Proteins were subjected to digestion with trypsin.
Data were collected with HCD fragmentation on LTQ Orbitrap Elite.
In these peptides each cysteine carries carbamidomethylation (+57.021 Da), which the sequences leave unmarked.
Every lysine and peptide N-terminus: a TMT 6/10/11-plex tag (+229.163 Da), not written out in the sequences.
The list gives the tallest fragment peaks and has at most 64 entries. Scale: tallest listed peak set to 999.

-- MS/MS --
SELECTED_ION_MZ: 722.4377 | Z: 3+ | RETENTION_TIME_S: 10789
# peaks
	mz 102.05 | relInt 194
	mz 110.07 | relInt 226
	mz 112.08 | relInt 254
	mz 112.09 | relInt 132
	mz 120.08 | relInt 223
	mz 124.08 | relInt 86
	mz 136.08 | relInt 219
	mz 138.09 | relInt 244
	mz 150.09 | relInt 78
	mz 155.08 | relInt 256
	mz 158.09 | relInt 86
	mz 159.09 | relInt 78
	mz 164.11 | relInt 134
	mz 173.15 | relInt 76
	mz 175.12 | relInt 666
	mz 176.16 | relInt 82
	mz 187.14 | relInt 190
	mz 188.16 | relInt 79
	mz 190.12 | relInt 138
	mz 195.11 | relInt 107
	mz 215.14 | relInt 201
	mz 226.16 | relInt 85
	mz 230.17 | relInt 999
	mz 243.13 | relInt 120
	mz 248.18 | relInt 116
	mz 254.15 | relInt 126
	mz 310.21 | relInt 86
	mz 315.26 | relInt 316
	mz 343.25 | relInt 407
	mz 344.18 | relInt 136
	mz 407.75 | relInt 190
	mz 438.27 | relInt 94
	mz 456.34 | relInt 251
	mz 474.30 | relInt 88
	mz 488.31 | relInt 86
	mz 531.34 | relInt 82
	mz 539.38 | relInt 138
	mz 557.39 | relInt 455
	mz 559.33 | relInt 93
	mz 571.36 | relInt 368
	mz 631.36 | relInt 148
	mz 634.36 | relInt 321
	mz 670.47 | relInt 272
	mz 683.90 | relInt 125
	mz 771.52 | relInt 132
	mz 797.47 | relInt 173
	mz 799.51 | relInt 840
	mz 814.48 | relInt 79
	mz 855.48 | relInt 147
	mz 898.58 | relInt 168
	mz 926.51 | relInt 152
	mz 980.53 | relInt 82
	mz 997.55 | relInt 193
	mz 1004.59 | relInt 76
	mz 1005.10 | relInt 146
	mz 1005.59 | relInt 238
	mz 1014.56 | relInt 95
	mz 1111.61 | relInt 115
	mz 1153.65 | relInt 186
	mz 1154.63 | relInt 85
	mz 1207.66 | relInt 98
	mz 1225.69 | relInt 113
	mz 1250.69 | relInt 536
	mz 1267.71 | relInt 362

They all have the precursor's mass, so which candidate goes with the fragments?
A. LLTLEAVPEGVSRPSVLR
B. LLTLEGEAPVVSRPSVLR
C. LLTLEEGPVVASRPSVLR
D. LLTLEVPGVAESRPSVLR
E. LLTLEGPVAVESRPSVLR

Option: D; peptide: LLTLEVPGVAESRPSVLR. In terms of matched b and y ions, the counts are 12 for A, 13 for B, 12 for C, 16 for D and 12 for E.

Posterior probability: 0.99
Fragment assignments: 102.05 is imm. E, 112.09 is imm. R-17, 155.08 is internal PG, 158.09 is y1-17, 175.12 is y1, 187.14 is internal LT-28, 215.14 is internal LT, 230.17 is whole tag, 243.13 is internal LE, 254.15 is internal VPG, 315.26 is a1, 343.25 is b1, 344.18 is internal TLE, 407.75 is y7^2, 456.34 is b2, 474.30 is y4, 539.38 is b3-18, 557.39 is b3, 571.36 is y5, 634.36 is y12^2, 670.47 is b4, 683.90 is y13^2, 771.52 is a5, 797.47 is y7-17, 799.51 is b5, 814.48 is y7, 855.48 is y16^2, 898.58 is b6, 926.51 is y8-17, 997.55 is y9-17, 1014.56 is y9, 1153.65 is y11-17, 1250.69 is y12-17, 1267.71 is y12